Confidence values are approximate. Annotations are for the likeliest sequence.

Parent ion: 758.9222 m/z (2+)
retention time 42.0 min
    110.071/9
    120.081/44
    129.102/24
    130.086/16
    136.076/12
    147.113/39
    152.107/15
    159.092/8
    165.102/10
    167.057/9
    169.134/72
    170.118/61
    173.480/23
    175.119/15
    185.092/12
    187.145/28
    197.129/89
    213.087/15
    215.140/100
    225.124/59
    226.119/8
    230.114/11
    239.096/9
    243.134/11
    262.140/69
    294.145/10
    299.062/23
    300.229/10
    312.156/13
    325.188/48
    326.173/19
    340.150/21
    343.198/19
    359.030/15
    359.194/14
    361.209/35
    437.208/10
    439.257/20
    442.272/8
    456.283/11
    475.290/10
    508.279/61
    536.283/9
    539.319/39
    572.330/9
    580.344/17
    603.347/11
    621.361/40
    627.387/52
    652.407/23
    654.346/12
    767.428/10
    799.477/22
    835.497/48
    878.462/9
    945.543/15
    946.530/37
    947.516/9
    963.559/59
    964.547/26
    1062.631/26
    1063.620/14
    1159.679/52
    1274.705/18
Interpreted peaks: y1+ at 147.11 | y2+ at 262.14 | y3+ at 361.21 | y4+ at 508.28 | y5+ at 621.36 | y6+ at 835.50 | y7+ at 963.56 | y8+ at 1062.63 | y9+ at 1159.68 | y9++ at 580.34 | y10+ at 1274.71 | b2+ at 243.13 | y1-H2O+ at 129.10 | y1-NH3+ at 130.09 | y3-H2O+ at 343.20 | y5-H2O+ at 603.35 | y7-H2O+ at 945.54 | y7-NH3+ at 946.53 | b2-H2O+ at 225.12 | b3-H2O+ at 340.15 | b4-H2O+ at 437.21 | b7-H2O+ at 878.46 | a2+ at 215.14 | internal PV-CO at 169.13 | internal DP-CO at 185.09 | internal PV at 197.13 | internal DP at 213.09 | internal DPV at 312.16 | internal PVQ at 325.19 | internal LDP at 326.17 | internal VQK(+86.04) at 442.27 | internal QK(+86.04)L at 456.28 | internal PVQK(+86.04) at 539.32 | internal PVQK(+86.04)L at 652.41 | internal PVQK(+86.04)LF at 799.48 | immonium F at 120.08
Candidates, best first: {"ELDPVQK(+86.04)LFVDK": "90%"}
Chemical formula: C70H113N15O22
Monoisotopic mass: 1515.8185 Da
Precursor error: +7.5 ppm
Backbone bonds with an ion: 10 of 11
Measured neutral mass: 1515.830 Da
Stretches of unproven order: E1-L2

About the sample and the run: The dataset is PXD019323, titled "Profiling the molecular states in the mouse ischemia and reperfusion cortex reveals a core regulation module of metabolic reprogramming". The biological material was derived from Mus musculus. Proteins were cut into peptides with trypsin. The measurements used Q Exactive Plus as the mass spectrometer and HCD for fragmentation.